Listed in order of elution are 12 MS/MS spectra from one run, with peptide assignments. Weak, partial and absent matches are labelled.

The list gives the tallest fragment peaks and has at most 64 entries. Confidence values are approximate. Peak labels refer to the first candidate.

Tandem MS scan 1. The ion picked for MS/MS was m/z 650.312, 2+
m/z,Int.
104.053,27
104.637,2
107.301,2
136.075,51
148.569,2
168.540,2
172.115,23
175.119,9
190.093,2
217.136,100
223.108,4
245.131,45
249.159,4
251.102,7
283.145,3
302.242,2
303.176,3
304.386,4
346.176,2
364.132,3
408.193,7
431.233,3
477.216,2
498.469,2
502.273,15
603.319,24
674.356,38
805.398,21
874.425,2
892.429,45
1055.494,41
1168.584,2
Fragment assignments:
175.119  y1
303.176  y2
431.233  y3
502.273  y4
603.319  y5
674.356  y6
805.398  y7
892.429  y8
1055.494  y9
1168.584  y10
245.131  b2
408.193  b3
874.425  y8-H2O
477.216  b4-H2O
217.136  a2
223.108  int. YS-CO
251.102  int. YS
104.053  immonium M
136.075  immonium Y
Interpretation: MLYSMATAQQR (confidence 99%)

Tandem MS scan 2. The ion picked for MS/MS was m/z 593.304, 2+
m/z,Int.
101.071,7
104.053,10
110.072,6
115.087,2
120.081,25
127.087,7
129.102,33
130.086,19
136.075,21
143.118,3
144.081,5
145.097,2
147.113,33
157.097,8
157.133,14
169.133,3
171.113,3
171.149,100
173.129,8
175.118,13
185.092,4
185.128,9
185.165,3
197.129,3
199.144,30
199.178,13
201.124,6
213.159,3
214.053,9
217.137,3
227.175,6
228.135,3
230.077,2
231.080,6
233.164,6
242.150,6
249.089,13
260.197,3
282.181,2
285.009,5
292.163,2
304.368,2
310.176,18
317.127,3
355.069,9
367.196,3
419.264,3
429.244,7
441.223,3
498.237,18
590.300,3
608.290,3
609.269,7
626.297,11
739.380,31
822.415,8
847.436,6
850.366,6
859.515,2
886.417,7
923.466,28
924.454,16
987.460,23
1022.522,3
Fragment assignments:
147.113  y1
498.237  y4
626.297  y5
739.380  y6
886.417  y7
987.460  y8
199.144  b2
129.102  y1-H2O
130.086  y1-NH3
609.269  y5-NH3
822.415  y7-CH4SO
923.466  y8-CH4SO
282.181  b3-H2O
171.149  a2
173.129  int. VT-CO
201.124  int. VT
231.080  int. TM[+15.9949]-H2O
242.150  int. LQ
249.089  int. TM[+15.9949]
101.071  immonium Q
104.053  immonium M
120.081  immonium F
Interpretation: VVTM[+15.9949]LQGM[+15.9949]FK (confidence 99%)

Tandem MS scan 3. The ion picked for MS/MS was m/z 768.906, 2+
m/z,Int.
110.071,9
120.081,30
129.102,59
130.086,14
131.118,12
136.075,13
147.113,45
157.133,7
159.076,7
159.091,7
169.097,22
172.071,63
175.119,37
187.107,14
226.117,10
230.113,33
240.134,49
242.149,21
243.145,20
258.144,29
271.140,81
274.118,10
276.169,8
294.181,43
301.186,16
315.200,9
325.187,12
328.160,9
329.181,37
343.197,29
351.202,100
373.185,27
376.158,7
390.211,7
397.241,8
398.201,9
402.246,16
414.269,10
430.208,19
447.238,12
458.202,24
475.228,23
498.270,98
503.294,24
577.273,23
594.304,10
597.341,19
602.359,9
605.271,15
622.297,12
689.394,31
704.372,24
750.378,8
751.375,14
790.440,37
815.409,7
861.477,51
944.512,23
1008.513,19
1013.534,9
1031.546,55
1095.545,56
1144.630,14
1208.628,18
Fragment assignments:
175.119  y1
402.246  y4
503.294  y5
602.359  y6
689.394  y7
790.440  y8
861.477  y9
1008.513  y10
1095.545  y11
1208.628  y12
187.107  b2
258.144  b3
329.181  b4
944.512  y10-CH4SO
1031.546  y11-CH4SO
1144.630  y12-CH4SO
169.097  b2-H2O
240.134  b3-H2O
301.186  a4
230.113  int. SAA
343.197  int. SAAL
Interpretation: VSAALSM[+15.9949]ATSVTGGLR (confidence 99%)

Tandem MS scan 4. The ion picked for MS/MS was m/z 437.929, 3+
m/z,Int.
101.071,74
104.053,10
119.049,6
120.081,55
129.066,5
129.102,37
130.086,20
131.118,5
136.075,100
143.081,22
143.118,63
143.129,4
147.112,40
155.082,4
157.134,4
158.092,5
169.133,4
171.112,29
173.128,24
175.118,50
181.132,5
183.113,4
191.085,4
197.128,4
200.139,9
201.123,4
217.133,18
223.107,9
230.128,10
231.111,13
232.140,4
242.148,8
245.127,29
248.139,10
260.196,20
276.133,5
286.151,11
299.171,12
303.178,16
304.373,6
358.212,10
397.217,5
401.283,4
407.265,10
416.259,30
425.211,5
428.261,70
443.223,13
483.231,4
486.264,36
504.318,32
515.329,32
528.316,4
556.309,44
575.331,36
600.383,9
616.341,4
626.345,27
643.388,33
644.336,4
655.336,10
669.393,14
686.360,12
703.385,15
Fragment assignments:
175.118  y1
303.178  y2
416.259  y3
515.329  y4
643.388  y5
200.139  b2
443.223  b4
556.309  b5
669.393  b6
158.092  y1-NH3
286.151  y2-NH3
183.113  b2-NH3
425.211  b4-H2O
528.316  a5
101.071  immonium Q
Interpretation: KAQDIIQVLQR (confidence 99%)

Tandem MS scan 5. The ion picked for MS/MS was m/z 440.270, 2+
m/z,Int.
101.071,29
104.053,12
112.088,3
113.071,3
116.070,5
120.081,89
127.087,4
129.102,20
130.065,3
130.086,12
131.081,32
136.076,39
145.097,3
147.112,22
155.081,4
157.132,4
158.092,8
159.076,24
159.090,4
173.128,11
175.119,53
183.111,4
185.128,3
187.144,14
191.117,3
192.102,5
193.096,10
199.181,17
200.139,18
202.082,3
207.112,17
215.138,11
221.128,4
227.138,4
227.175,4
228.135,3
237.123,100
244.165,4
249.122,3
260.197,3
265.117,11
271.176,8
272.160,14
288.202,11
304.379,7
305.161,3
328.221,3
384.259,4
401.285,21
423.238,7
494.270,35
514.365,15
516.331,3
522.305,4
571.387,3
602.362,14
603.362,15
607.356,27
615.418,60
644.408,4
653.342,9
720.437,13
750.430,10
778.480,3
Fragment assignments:
175.119  y1
288.202  y2
401.285  y3
514.365  y4
615.418  y5
778.480  y6
265.117  b2
158.092  y1-NH3
271.176  y2-NH3
384.259  y3-NH3
237.123  a2
328.221  int. TIL
112.088  immonium R-NH3
136.076  immonium Y
Interpretation: TYTILLR (confidence 35%); TYTLLLR (confidence 30%); TYTILIR (confidence 30%)

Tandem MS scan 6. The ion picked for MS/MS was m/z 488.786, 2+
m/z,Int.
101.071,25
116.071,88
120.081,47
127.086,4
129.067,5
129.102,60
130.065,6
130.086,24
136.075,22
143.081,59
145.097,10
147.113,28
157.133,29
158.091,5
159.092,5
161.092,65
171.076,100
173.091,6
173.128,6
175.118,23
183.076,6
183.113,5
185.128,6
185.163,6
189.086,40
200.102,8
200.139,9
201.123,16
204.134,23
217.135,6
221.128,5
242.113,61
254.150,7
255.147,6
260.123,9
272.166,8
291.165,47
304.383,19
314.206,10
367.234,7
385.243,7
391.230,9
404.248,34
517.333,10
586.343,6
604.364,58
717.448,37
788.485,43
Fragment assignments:
147.113  y1
204.134  y2
291.165  y3
404.248  y4
517.333  y5
604.364  y6
717.448  y7
788.485  y8
189.086  b2
260.123  b3
129.102  y1-H2O
130.086  y1-NH3
171.076  b2-H2O
242.113  b3-H2O
161.092  a2
145.097  int. TA-CO
157.133  int. AL-CO
173.091  int. TA
173.128  int. LS-CO
183.113  int. LS-H2O
185.128  int. AL
201.123  int. LS
314.206  int. LSI
385.243  int. ALSI
Interpretation: STALSILSGK (confidence 99%)

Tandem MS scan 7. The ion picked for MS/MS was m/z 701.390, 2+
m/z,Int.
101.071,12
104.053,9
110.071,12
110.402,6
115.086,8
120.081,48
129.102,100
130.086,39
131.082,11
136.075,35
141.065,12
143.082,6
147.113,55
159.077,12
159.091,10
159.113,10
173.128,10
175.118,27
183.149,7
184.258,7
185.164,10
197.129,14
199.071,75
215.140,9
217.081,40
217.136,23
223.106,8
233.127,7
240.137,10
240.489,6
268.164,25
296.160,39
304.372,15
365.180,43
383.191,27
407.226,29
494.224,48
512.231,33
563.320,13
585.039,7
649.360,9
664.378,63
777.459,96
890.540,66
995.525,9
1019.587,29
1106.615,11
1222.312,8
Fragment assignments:
147.113  y1
407.226  y3
563.320  y4
664.378  y5
777.459  y6
890.540  y7
1019.587  y8
1106.615  y9
296.160  b3
383.191  b4
512.231  b5
129.102  y1-H2O
130.086  y1-NH3
365.180  b4-H2O
494.224  b5-H2O
197.129  a2
268.164  a3
131.082  int. AS-CO
141.065  int. AS-H2O
159.077  int. AS
199.071  int. SE-H2O
217.081  int. SE
101.071  immonium Q
136.075  immonium Y
Interpretation: [-17.0265]-QLASEILTRPYK (confidence 99%)

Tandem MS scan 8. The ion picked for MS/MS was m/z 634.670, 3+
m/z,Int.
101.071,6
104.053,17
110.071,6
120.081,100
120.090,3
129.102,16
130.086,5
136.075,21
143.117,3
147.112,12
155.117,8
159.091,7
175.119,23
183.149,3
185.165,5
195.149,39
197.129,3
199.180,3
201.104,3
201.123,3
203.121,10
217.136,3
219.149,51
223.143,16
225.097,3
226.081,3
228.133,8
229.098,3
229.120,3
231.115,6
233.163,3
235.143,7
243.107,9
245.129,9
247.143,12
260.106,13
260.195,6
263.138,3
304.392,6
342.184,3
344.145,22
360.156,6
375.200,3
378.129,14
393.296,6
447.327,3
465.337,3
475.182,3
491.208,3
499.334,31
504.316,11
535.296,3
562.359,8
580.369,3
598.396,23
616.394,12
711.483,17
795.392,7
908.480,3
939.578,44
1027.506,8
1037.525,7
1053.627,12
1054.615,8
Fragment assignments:
175.119  y1
499.334  y4
598.396  y5
711.483  y6
939.578  y8
1053.627  y9
247.143  b2
219.149  a2
197.129  int. VP
201.104  int. PM-CO
217.136  int. LM-CO
229.098  int. PM
243.107  int. QN
245.129  int. LM
260.106  int. MQ
342.184  int. PMI
344.145  int. DDL
360.156  int. DLM
378.129  int. FDD
475.182  int. DDLM
101.071  immonium Q
104.053  immonium M
120.081  immonium F
Interpretation: VFDDLMQNPMIVPVKR (confidence 90%)

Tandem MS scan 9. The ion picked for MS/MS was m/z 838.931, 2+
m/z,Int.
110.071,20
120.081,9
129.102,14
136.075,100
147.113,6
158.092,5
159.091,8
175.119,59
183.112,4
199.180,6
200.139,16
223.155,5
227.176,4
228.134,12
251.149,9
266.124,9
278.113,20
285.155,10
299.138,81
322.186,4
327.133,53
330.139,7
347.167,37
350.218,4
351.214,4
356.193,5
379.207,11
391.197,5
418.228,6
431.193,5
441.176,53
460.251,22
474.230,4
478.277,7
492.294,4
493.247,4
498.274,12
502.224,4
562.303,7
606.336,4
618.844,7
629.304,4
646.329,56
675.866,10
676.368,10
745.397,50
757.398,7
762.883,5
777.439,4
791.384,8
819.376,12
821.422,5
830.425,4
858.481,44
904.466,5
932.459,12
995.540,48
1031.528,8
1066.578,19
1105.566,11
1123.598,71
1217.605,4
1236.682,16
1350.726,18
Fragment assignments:
175.119  y1
347.167  y3
460.251  y4
646.329  y5
745.397  y6
858.481  y7
995.540  y8
498.274  y8 2+
1066.578  y9
1123.598  y10
562.303  y10 2+
1236.682  y11
618.844  y11 2+
1350.726  y12
675.866  y12 2+
757.398  y13 2+
327.133  b2
441.176  b3
819.376  b7
932.459  b8
1031.528  b9
1217.605  b10
158.092  y1-NH3
330.139  y3-NH3
629.304  y5-NH3
299.138  a2
791.384  a7
904.466  a8
200.139  int. NL-CO
223.155  int. HL-CO
228.134  int. NL
251.149  int. HL
266.124  int. GAH
278.113  int. YN
285.155  int. NLG
322.186  int. AHL
350.218  int. HLV
356.193  int. NLGA
379.207  int. LGAH
391.197  int. YNL
110.071  immonium H
136.075  immonium Y
159.091  immonium W
676.368  y12 2+ isotope
Interpretation: YYNLGAHLVWIGDR (confidence 99%)

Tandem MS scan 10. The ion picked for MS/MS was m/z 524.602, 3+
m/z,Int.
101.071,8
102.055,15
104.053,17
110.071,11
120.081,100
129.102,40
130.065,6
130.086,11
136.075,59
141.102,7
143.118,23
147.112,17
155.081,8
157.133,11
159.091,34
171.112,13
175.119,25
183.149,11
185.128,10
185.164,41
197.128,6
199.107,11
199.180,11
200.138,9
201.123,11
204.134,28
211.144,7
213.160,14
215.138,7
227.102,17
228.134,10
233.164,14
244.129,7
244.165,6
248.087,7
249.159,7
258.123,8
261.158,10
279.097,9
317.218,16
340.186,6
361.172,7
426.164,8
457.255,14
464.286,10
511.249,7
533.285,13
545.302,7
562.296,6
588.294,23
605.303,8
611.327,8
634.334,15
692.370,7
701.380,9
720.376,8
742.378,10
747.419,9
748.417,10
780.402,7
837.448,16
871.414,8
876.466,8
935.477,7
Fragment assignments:
147.112  y1
204.134  y2
317.218  y3
464.286  y4
742.378  y6
871.414  y7
200.138  b2
457.255  b4
588.294  b5
701.380  b6
129.102  y1-H2O
130.086  y1-NH3
143.118  int. IG-CO
171.112  int. IG
233.164  int. FI-CO
258.123  int. AW
261.158  int. FI
279.097  int. DY
426.164  int. DYF
102.055  immonium E
104.053  immonium M
120.081  immonium F
136.075  immonium Y
159.091  immonium W
Interpretation: KAWAMLEDYFIGK (confidence 99%)

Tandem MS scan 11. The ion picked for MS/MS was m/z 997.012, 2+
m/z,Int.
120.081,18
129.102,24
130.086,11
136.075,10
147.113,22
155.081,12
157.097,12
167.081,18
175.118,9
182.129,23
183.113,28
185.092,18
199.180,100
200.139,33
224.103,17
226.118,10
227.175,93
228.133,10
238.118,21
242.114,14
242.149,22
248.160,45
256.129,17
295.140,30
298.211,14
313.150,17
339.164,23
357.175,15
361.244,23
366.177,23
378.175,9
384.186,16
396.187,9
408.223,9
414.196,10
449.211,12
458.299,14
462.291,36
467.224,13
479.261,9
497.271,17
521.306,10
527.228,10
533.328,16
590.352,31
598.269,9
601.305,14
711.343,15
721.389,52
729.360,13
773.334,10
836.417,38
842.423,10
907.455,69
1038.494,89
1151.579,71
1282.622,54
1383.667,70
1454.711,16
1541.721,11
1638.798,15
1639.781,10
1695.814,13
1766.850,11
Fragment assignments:
147.113  y1
248.160  y2
361.244  y3
462.291  y4
533.328  y5
590.352  y6
721.389  y7
836.417  y8
907.455  y9
1038.494  y10
1151.579  y11
1282.622  y12
1383.667  y13
1454.711  y14
1541.721  y15
1638.798  y16
1695.814  y17
1766.850  y18
227.175  b2
298.211  b3
129.102  y1-H2O
130.086  y1-NH3
521.306  b6-H2O
199.180  a2
155.081  int. GP
157.097  int. PS-CO
167.081  int. PS-H2O
185.092  int. PS
224.103  int. GPS-H2O
226.118  int. AGP
238.118  int. PSA-H2O
242.114  int. GPS
242.149  int. LAG
256.129  int. PSA
313.150  int. AGPS
357.175  int. PSAT
601.305  int. PSATML
Interpretation: ILAGPSATMLMADMGATITK (confidence 99%)

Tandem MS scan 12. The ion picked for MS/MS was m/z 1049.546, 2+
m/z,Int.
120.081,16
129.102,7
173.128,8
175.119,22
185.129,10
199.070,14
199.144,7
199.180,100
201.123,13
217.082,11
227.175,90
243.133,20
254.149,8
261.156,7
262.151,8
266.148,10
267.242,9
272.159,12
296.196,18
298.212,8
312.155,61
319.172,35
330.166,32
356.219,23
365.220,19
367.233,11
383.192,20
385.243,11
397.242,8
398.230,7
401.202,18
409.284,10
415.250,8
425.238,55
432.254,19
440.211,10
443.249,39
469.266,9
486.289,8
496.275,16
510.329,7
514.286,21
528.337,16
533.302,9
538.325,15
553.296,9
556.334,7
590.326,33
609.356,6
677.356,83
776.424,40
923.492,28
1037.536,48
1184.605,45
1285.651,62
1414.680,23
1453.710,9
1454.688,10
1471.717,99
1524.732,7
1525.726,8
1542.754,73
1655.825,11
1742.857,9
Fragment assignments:
175.119  y1
262.151  y2
319.172  y3
432.254  y4
533.302  y5
590.326  y6
677.356  y7
776.424  y8
923.492  y9
1037.536  y10
1184.605  y11
1285.651  y12
1414.680  y13
1471.717  y14
1542.754  y15
1655.825  y16
1742.857  y17
227.175  b2
356.219  b3
443.249  b4
556.334  b5
1453.710  y14-H2O
1454.688  y14-NH3
1524.732  y15-H2O
1525.726  y15-NH3
425.238  b4-H2O
538.325  b5-H2O
609.356  b6-H2O
199.180  a2
528.337  a5
173.128  int. SL-CO
185.129  int. LA
199.070  int. ES-H2O
201.123  int. SL
217.082  int. ES
243.133  int. IE
254.149  int. SLA-H2O
272.159  int. SLA
312.155  int. IES-H2O
330.166  int. IES
401.202  int. ESLA
120.081  immonium F
Interpretation: LIESLAGETFNFVSGTLGSR (confidence 99%)

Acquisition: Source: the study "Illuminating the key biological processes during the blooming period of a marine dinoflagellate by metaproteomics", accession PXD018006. The sample was prepared from Prorocentrum donghaiense. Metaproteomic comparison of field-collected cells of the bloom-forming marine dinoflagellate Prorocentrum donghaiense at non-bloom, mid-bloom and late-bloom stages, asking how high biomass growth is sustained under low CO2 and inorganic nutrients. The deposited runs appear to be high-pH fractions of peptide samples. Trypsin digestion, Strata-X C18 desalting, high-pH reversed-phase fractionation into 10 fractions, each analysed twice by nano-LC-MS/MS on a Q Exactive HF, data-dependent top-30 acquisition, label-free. Recorded for this sample: material: cells (field phytoplankton); setting: coastal sea, dinoflagellate bloom area; extract: tryptic peptides, high-pH reversed-phase fraction. For digestion, trypsin was used. The instrument in this experiment was Q Exactive HF; ions were fragmented by HCD.